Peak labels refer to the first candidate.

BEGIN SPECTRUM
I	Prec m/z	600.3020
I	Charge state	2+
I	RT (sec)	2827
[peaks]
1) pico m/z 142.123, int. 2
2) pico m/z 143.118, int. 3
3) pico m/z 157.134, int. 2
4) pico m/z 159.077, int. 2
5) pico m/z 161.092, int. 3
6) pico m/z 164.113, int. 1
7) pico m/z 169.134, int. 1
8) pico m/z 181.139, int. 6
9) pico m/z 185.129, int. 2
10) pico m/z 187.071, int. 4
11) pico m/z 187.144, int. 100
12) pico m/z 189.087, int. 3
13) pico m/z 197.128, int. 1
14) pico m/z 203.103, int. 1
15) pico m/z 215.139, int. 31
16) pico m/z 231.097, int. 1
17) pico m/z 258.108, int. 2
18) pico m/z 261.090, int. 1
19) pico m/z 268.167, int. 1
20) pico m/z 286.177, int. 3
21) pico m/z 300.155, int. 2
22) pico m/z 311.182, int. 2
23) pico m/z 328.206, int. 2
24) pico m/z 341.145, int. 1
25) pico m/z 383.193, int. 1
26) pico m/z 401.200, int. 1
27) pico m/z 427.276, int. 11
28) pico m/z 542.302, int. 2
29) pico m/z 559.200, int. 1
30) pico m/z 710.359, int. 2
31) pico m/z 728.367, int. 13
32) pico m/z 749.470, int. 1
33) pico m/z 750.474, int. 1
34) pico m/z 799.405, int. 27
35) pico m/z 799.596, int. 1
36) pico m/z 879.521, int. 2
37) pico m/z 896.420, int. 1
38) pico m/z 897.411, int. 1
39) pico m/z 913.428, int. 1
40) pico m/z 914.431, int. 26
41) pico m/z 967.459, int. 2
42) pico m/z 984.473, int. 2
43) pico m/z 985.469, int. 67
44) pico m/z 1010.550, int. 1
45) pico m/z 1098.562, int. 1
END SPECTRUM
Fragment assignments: 181.14 = y1 +R[+6.0201]; 328.21 = y2 +F; 427.28 = y3 +V; 542.30 = y4 +D; 728.37 = y6 +EG; 799.41 = y7 +A; 914.43 = y8 +D; 985.47 = y9 +A; 1098.56 = y10 +L; 215.14 = b2 +TL; 286.18 = b3 +A; 401.20 = b4 +D; 164.11 = y1-NH3; 311.18 = y2-NH3; 710.36 = y6-H2O; 896.42 = y8-H2O; 897.41 = y8-NH3; 967.46 = y9-H2O; 197.13 = b2-H2O; 268.17 = b3-H2O; 383.19 = b4-H2O; 187.14 = a2; 157.13 = internal LA-CO; 159.08 = internal AD-CO; 185.13 = internal LA; 187.07 = internal AD; 258.11 = internal ADA; 300.16 = internal LAD
Possible peptides:
* TLADAEGDVFR[+6.0201] [0.99]
Theoretical neutral mass: 1198.5925 Da; Explained intensity: 92%; Backbone bonds with an ion: 9 of 10; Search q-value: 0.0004; Precursor neutral mass: 1198.589 Da; Order not fixed by the main ion series: E6-G7

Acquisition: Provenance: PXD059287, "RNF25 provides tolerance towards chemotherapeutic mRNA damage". Sample species: Homo sapiens. Experimental condition: strain: HAP1; material: cells; dose: 5 µM; time: 4 hours; extract: diGly (ubiquitin remnant) peptide enrichment. The digestion used trypsin. The measurements used Q Exactive Plus as the mass spectrometer and HCD for fragmentation.